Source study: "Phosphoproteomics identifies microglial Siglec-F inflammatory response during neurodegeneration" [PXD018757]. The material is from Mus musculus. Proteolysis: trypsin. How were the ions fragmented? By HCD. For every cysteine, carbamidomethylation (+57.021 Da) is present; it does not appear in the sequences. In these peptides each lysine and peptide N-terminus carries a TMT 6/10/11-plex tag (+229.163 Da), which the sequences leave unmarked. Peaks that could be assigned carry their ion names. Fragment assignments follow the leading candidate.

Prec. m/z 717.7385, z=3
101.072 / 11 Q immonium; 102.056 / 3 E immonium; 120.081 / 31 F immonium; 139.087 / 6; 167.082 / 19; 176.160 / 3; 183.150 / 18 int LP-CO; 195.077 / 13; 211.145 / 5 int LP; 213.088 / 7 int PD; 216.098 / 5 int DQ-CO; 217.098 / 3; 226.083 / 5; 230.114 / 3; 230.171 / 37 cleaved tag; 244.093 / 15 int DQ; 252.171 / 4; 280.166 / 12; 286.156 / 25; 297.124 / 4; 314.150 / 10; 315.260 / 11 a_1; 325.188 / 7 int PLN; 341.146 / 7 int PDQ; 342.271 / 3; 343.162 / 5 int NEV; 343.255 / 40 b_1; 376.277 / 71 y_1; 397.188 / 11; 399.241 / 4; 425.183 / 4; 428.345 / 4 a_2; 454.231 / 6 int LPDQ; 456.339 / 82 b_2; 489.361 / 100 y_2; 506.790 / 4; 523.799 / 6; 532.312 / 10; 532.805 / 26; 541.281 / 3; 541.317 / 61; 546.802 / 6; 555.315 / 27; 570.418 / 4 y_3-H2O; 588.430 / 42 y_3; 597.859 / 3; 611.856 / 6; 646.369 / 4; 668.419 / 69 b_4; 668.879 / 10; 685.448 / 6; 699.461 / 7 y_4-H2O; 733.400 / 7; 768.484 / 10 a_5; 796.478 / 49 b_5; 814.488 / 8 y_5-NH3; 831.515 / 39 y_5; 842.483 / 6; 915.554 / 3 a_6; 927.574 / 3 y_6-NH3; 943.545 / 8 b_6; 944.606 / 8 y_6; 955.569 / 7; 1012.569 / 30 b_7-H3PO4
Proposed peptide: ILPDQFS[+79.9663]PLNEVLK
ID confidence: near certain
Alternative assignments: none
Mods: phosphorylation on S7; Theoretical neutral mass: 2150.1794 Da; Matched intensity: 70%; Measured neutral mass: 2150.194 Da; Residues the ladder does not order: P3-D4, S7-P8, N10-E11